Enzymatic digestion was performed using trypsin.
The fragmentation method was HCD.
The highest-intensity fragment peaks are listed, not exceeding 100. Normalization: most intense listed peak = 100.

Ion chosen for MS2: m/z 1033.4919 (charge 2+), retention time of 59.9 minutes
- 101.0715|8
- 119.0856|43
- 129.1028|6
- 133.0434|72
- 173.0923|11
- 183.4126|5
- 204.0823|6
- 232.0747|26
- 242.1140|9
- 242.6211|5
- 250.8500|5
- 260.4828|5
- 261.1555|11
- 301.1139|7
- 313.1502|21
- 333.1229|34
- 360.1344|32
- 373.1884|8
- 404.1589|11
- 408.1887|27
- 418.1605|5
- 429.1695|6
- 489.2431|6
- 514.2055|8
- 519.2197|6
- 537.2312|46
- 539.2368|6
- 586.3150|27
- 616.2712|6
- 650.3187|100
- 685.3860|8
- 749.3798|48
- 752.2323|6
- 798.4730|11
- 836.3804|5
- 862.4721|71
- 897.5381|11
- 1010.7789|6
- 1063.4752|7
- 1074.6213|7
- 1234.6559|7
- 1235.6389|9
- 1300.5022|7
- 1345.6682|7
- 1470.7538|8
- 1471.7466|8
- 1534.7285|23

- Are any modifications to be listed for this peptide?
  Yes, record carbamidomethylation on C3, carbamidomethylation on C9 and oxidation on M16.

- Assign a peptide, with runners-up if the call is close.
  1. TAC[Carbamidomethyl]AQGDQC[Carbamidomethyl]LVLVLEM[Oxidation]NK [very strong]

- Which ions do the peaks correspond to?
  y2 at 261.1555 | y3 at 408.1887 | y4 at 537.2312 | y5 at 650.3187 | y6 at 749.3798 | y7 at 862.4721 | y9 at 1074.6213 | y10 at 1234.6559 | b2 at 173.0923 | b3 at 333.1229 | b4 at 404.1589 | y1-H2O at 129.1028 | y4-H2O at 519.2197 | y5-CH4SO at 586.3150 | y6-CH4SO at 685.3860 | y7-CH4SO at 798.4730 | y8-CH4SO at 897.5381 | y11-NH3 at 1345.6682 | y13-CH4SO at 1470.7538 | b5-H2O at 514.2055 | internal AC[Carbamidomethyl] at 232.0747 | internal QGD at 301.1139 | internal C[Carbamidomethyl]AQ at 360.1344 | internal C[Carbamidomethyl]LV at 373.1884 | internal QGDQ at 429.1695 | imm. Q at 101.0715 | imm. C(cam) at 133.0434 | y13-CH4SO iso1 at 1471.7466

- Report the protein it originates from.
  Mitogen-activated protein kinase kinase kinase 6 (MAP3K6, O95382), residues 517 to 534.

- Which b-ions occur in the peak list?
  b2, b3 and b4.